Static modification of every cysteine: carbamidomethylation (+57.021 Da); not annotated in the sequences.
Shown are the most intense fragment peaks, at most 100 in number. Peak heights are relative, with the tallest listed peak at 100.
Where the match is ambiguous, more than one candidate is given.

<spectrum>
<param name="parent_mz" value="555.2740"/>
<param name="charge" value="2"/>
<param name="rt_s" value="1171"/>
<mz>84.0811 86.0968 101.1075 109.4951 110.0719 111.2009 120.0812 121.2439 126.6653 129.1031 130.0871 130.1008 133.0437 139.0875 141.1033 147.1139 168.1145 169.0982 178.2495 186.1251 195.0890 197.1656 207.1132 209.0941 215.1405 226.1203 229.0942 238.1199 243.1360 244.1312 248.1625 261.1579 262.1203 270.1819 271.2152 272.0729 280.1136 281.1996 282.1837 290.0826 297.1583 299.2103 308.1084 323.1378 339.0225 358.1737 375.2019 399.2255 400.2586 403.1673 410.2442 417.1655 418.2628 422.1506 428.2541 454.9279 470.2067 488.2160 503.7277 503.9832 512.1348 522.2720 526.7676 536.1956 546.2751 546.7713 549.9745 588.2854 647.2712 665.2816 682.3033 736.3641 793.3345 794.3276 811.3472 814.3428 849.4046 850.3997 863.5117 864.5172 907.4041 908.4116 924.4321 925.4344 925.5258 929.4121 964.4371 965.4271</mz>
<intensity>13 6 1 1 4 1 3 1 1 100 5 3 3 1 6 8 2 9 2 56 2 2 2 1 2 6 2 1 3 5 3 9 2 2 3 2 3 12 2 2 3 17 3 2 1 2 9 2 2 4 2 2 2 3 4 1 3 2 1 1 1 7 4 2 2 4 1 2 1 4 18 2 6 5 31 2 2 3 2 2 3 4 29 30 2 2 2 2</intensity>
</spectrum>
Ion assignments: 147.1139: y_1+ +K, 261.1579: y_2+ +N, 375.2019: y_3+ +N, 522.2720: y_4+ +F, 682.3033: y_5+ +C, 811.3472: y_6+ +E, 924.4321: y_7+ +I, 526.7676: y_8++ +K, 186.1251: b_2+ +GK, 299.2103: b_3+ +I, 428.2541: b_4+ +E, 588.2854: b_5+ +C, 849.4046: b_7+ +FN, 129.1031: y_1-H2O+, 130.0871: y_1-NH3+, 244.1312: y_2-NH3+, 358.1737: y_3-NH3+, 665.2816: y_5-NH3+, 793.3345: y_6-H2O+, 794.3276: y_6-NH3+, 907.4041: y_7-NH3+, 168.1145: b_2-H2O+, 169.0982: b_2-NH3+, 281.1996: b_3-H2O+, 282.1837: b_3-NH3+, 410.2442: b_4-H2O+, 271.2152: a_3+, 400.2586: a_4+, 546.2751: precursor-H2O++, 215.1405: int(IE-CO), 229.0942: int(NN), 243.1360: int(IE), 262.1203: int(FN), 272.0729: int(EC-H2O), 280.1136: int(CF-CO), 290.0826: int(EC), 308.1084: int(CF), 403.1673: int(IEC), 422.1506: int(CFN), 536.1956: int(CFNN), 84.0811: imm(K-NH3), 86.0968: imm(L/I), 101.1075: imm(K), 120.0812: imm(F), 133.0437: imm(C(cam)), 925.4344: y_7+ M+1
Candidate: GKIECFNNK [0.99]
Elemental formula: C47H76N14O15S
Precursor mass error: -0.1 ppm
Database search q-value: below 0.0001
Neutral mass: 1108.533 Da
Residues whose order the peaks leave open: none

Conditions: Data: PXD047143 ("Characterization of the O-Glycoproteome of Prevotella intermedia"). Source species: Prevotella intermedia ATCC 25611 = DSM 20706. Conditions of this sample: strain: ATCC 25611. Enzyme: trypsin. The mass spectrometer was Orbitrap Fusion Lumos.